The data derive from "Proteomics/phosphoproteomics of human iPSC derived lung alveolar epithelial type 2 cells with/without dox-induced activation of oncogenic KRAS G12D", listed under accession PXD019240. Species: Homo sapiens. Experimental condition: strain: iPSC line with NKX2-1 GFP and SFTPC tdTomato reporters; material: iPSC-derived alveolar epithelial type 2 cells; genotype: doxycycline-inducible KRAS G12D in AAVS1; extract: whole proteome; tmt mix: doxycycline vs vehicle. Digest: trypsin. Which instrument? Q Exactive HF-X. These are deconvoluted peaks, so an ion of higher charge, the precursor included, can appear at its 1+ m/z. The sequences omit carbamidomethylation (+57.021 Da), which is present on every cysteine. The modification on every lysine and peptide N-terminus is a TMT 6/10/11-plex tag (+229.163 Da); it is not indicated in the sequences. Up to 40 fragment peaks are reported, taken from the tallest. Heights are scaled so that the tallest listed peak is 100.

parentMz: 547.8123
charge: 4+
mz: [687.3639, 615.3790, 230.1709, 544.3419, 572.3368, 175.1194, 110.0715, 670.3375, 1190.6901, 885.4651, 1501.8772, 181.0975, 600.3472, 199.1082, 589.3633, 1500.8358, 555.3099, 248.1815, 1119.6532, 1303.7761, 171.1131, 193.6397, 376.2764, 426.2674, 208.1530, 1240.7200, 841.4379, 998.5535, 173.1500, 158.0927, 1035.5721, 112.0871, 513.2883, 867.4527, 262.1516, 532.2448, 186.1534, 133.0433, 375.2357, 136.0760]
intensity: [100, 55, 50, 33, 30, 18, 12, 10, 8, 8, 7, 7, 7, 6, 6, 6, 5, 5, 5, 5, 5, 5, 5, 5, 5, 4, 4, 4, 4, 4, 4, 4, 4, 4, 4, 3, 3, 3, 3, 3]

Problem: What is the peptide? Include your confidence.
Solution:
1. RGEDPTIACQKVISR (confidence 99%)

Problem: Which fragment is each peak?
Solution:
175.1194 y1
262.1516 y2
375.2357 y3
1119.6532 y7
1190.6901 y8
1303.7761 y9
1501.8772 y11
193.6397 b1²⁺
572.3368 b3
687.3639 b4
885.4651 b6
998.5535 b7
158.0927 y1-NH3
426.2674 b2-NH3
555.3099 b3-NH3
670.3375 b4-NH3
867.4527 b6-H2O
544.3419 a3
171.1131 internal-PT-CO
181.0975 internal-PT-H2O
199.1082 internal-PT
112.0871 imm(R-NH3)
133.0433 imm(C(cam))
230.1709 tag ion

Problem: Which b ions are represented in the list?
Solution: b1, b3, b4, b6 and b7.

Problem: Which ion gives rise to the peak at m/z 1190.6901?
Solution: Identity of m/z 1190.6901: y8 - the last 8 residues (ACQKVISR), charge 1+.

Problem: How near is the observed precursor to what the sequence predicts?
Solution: We calculate m/z 547.8123, so the error is +0.1 ppm.